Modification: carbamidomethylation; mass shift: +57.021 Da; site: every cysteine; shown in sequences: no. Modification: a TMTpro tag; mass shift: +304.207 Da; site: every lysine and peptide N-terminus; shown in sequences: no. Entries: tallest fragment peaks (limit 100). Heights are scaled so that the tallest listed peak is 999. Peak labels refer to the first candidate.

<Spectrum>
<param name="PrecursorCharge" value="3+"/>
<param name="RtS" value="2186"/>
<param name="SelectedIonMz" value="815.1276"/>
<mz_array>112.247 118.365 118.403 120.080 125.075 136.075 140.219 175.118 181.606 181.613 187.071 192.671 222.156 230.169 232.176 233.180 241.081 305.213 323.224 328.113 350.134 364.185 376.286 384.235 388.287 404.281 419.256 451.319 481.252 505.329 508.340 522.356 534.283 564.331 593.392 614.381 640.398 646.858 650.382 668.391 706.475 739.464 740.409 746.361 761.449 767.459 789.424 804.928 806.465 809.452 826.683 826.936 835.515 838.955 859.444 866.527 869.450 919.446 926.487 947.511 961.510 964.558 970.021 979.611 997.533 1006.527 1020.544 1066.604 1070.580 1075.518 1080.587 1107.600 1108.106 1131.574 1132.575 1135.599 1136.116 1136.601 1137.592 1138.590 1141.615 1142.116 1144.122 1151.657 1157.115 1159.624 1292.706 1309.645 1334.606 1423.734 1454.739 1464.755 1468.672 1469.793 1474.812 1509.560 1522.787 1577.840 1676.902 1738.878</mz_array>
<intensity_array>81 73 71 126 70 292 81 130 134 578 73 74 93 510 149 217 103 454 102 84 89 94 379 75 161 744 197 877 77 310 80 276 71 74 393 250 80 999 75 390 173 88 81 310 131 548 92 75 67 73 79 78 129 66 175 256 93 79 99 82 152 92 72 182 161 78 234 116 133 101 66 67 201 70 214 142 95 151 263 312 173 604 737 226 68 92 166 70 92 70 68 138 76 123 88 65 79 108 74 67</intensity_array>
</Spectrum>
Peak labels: 451.319 [y1]; 522.356 [y2]; 593.392 [y3]; 706.475 [y4]; 835.515 [y5]; 964.558 [y6]; 1292.706 [y9]; 646.858 [y9++]; 1464.755 [y11]; 1577.840 [y12]; 789.424 [y12++]; 1676.902 [y13]; 838.955 [y13++]; 970.021 [y15++]; 1020.544 [y16++]; 404.281 [b1]; 505.329 [b2]; 668.391 [b3]; 767.459 [b4]; 866.527 [b5]; 979.611 [b6]; 1151.657 [b8]; 740.409 [b11++]; 804.928 [b12++]; 869.450 [b13++]; 961.510 [b15++]; 650.382 [b3-H2O]; 376.286 [a1]; 640.398 [a3]; 739.464 [a4]; 809.452 [parent-NH3+++]; 364.185 [int TYV]; 136.075 [immonium Y]; 305.213 [tag ion]
Proposed peptide: VTYVVIGDGRDEEIAAK
Probability: 99%
Runners-up: none close
Modified residues: only the fixed ones; Formula: C96[13C]14H181N23[15N]4O34; Calculated monoisotopic mass: 2442.3615 Da; Error: -0.2 ppm; Intensity explained: 47%; Backbone bonds with an ion: 13 of 16; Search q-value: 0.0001; Source protein: Protein phosphatase EYA3 (EYA3, Q99504); Measured neutral mass: 2442.361 Da

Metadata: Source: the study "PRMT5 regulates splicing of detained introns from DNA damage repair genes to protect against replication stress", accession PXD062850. The sample under study is from Homo sapiens. Sample details: material: Merkel cell carcinoma cells. Digest: trypsin. MS2 spectra: HCD, acquired on Orbitrap Eclipse.